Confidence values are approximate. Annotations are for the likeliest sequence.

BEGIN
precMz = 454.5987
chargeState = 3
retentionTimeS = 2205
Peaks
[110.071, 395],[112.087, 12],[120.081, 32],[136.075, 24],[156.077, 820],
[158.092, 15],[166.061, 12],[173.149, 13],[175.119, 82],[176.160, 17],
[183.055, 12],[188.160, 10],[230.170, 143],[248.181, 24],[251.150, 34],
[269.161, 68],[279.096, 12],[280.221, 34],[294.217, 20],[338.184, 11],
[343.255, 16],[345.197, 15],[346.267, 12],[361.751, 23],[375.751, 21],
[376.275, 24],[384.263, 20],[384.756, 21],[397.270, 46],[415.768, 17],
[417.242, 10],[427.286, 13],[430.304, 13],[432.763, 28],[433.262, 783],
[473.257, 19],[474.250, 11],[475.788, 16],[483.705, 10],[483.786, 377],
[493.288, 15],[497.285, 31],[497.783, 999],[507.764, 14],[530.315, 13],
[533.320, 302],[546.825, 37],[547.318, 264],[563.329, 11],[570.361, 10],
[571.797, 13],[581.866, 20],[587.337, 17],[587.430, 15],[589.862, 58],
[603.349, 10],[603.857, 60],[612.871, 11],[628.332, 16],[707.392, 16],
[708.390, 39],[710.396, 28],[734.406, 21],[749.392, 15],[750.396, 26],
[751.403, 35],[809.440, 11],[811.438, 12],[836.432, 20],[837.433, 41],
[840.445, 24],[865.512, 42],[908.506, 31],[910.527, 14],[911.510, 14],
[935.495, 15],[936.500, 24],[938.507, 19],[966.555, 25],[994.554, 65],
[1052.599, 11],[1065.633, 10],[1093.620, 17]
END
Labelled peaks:
y1 156.077
y2 269.161
b1 587.430
b1(2+) 294.217
b2(2+) 375.751
b3 865.512
b3(2+) 433.262
b4 994.554
b4(2+) 497.783
b5 1093.620
b5(2+) 547.318
b6(2+) 603.857
y2-H2O 251.150
a5 1065.633
int(YD) 279.096
H immonium 110.071
Y immonium 136.075
tag ion 230.170
Sequences that fit:
1. [TMT6plex]-K[TMT6plex]YDEVLH | fairly confident, 95%
Formula: C57[13C]8H102N12[15N]2O17
Calculated mass: 1360.7756 Da
Bond coverage: 6 of 6
Termini: one end was not made by the enzyme
Order not fixed by the main ion series: none

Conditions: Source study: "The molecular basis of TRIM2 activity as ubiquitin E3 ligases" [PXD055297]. The study covers Homo sapiens and Mus musculus. Sample details: method: TMT isobaric labelling, high pH reversed-phase fractionation, nanoLC-MS/MS DDA; fraction: fraction 10. Protein cleavage by trypsin. Ions fragmented via HCD.